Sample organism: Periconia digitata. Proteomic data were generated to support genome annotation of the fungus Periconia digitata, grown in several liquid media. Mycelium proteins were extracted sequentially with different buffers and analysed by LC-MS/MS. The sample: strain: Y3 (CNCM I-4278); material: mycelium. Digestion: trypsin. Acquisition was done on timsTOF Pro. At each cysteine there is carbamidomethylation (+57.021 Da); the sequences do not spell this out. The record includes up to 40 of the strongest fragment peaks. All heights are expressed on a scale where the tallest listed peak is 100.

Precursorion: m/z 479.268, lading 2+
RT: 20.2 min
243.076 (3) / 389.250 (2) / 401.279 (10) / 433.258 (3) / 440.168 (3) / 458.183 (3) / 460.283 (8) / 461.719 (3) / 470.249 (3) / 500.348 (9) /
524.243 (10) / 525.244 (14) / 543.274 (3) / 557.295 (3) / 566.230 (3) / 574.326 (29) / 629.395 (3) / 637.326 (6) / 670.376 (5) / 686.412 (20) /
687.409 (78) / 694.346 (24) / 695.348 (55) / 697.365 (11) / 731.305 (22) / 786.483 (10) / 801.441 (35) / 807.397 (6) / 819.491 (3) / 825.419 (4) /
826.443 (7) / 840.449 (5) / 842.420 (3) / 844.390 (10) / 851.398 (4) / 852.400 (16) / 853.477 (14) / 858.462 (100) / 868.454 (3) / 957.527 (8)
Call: VGDGEVLLR (high, 99%)
Molecular formula: C41H72N12O14
Calculated mass: 956.5291 Da
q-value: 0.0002
Organism: Periconia digitata
Order taken from the database: L7-R9
Explained peaks:
243.076 (3) unassigned / 389.250 (2) unassigned / 401.279 (10) y3 / 433.258 (3) unassigned / 440.168 (3) b5-H2O / 458.183 (3) b5 / 460.283 (8) unassigned / 461.719 (3) unassigned / 470.249 (3) unassigned / 500.348 (9) y4 /
524.243 (10) unassigned / 525.244 (14) unassigned / 543.274 (3) unassigned / 557.295 (3) unassigned / 566.230 (3) unassigned / 574.326 (29) unassigned / 629.395 (3) y5 / 637.326 (6) unassigned / 670.376 (5) unassigned / 686.412 (20) y6 /
687.409 (78) unassigned / 694.346 (24) unassigned / 695.348 (55) unassigned / 697.365 (11) unassigned / 731.305 (22) unassigned / 786.483 (10) unassigned / 801.441 (35) y7 / 807.397 (6) unassigned / 819.491 (3) unassigned / 825.419 (4) unassigned /
826.443 (7) unassigned / 840.449 (5) y8-H2O / 842.420 (3) unassigned / 844.390 (10) unassigned / 851.398 (4) unassigned / 852.400 (16) unassigned / 853.477 (14) unassigned / 858.462 (100) y8 / 868.454 (3) unassigned / 957.527 (8) p